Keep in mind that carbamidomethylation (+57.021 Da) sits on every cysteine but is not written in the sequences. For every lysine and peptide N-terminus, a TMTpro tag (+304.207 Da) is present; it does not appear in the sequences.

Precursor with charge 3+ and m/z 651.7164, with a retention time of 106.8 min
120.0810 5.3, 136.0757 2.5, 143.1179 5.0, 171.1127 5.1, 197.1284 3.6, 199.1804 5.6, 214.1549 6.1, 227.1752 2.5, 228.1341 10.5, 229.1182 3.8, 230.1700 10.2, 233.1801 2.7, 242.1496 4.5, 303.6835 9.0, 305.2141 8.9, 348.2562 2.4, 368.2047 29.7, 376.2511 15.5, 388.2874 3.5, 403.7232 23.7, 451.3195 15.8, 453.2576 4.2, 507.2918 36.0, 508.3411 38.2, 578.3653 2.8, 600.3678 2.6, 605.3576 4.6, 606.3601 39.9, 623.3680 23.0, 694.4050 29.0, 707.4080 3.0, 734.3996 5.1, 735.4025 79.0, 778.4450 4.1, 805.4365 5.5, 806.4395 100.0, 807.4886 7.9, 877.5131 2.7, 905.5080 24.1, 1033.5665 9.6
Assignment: AMVEAVQLIADGK
How sure: very high
Formula: C74[13C]14H151N17[15N]4O25S | Theoretical neutral mass: 1952.1262 Da | Share of listed intensity explained: 82% | Bond coverage: 12 of 12 | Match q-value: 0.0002 | Order not fixed by the main ion series: none
What each peak is: 451.3195: y(1) +K; 508.3411: y(2) +G; 623.3680: y(3) +D; 694.4050: y(4) +A; 807.4886: y(5) +I; 376.2511: b(1) +A; 507.2918: b(2) +M; 606.3601: b(3) +V; 735.4025: b(4) +E; 806.4395: b(5) +A; 905.5080: b(6) +V; 1033.5665: b(7) +Q; 605.3576: y(3)-H2O; 348.2562: a(1); 578.3653: a(3); 707.4080: a(4); 778.4450: a(5); 877.5131: a(6); 143.1179: internal AV-CO; 171.1127: internal AV; 199.1804: internal LI-CO; 214.1549: internal QL-CO; 227.1752: internal LI; 228.1341: internal VQ; 229.1182: internal VE; 242.1496: internal QL; 305.2141: tag ion

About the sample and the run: The biological material was derived from Rattus norvegicus. The sample: strain: Wistar (RjHan:WI), male; material: liver; fraction: 1. Proteolysis was carried out with trypsin. Instrument: Q Exactive HF, HCD.